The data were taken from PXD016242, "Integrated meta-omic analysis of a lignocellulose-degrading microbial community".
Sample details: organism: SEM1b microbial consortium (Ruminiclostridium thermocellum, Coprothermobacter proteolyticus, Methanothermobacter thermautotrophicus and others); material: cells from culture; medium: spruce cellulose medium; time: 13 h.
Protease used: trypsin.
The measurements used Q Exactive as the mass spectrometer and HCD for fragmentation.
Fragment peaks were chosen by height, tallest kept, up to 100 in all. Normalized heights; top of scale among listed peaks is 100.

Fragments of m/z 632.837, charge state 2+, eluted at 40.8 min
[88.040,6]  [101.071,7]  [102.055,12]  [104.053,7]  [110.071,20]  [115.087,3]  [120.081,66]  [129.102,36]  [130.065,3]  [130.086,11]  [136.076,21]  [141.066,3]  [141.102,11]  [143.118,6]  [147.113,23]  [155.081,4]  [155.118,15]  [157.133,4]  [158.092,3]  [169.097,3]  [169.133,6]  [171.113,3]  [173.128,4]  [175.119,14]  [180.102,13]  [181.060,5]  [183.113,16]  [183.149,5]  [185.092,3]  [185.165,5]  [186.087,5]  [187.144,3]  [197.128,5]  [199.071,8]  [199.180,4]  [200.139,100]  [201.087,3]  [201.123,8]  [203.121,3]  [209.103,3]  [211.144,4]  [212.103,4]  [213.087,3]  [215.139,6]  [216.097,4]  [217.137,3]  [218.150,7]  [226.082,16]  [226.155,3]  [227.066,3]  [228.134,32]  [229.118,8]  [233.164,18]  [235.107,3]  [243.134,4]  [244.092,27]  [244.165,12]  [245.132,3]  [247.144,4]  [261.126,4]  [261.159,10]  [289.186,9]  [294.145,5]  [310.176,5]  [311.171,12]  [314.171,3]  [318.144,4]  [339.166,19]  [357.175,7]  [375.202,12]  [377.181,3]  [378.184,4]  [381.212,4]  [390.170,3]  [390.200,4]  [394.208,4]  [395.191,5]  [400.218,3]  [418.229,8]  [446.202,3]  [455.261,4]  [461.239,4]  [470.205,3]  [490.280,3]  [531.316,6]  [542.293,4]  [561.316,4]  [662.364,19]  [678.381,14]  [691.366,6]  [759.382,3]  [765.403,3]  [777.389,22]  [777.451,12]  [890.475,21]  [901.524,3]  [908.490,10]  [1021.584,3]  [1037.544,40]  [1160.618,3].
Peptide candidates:
1. ENLMVFIEAAK [0.99]
Cleavages seen: 9 of 10
Measured neutral mass: 1263.659 Da
Stretches of unproven order: E1-N2
Matched peaks: y2-H2O 200.139, F immonium 120.081, y1-H2O 129.102, b2 244.092, y1 147.113, y8-H2O 890.475, b3-H2O 339.166, b2-H2O 226.082, y6 678.381, a1 102.055, y7 777.451, y1-NH3 130.086, y8 908.490, y3 289.186, y2-NH3 201.123, y4 418.229, b3 357.175, M immonium 104.053, y2 218.150, y5 531.316, a2 216.097, internal FIE 390.200, internal MVF 378.184, internal FIEA 461.239, b4-H2O 470.205, internal IEA 314.171, y4-H2O 400.218, b2-NH3 227.066